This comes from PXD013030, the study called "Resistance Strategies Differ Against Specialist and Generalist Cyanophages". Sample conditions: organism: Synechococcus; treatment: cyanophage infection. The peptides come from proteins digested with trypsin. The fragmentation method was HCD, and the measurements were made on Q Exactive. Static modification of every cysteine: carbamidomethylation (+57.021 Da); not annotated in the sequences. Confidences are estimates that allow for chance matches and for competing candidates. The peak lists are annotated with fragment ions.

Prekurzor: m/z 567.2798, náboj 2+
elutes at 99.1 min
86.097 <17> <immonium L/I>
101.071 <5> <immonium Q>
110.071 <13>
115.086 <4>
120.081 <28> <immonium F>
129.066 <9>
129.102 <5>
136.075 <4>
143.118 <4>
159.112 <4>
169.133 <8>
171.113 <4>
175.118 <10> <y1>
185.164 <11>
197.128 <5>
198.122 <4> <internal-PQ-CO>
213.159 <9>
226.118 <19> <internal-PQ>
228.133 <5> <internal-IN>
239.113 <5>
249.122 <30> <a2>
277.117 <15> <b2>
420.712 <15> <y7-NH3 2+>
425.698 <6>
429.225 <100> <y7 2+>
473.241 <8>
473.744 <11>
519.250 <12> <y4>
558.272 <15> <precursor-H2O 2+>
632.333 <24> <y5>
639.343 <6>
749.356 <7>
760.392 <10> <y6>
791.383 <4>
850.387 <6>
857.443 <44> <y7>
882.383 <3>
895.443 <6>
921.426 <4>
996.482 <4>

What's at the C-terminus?
Arginine, written R.

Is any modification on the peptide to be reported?
No.

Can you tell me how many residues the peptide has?
The peptide is 9 residues long.

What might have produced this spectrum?
FEPQINTER [99%]

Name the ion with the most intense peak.
Identity of m/z 429.225: y7 2+ - the last 7 residues (PQINTER), charge 2+.

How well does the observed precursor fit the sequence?
Against the calculated m/z of 567.2829, the error is -5.5 ppm.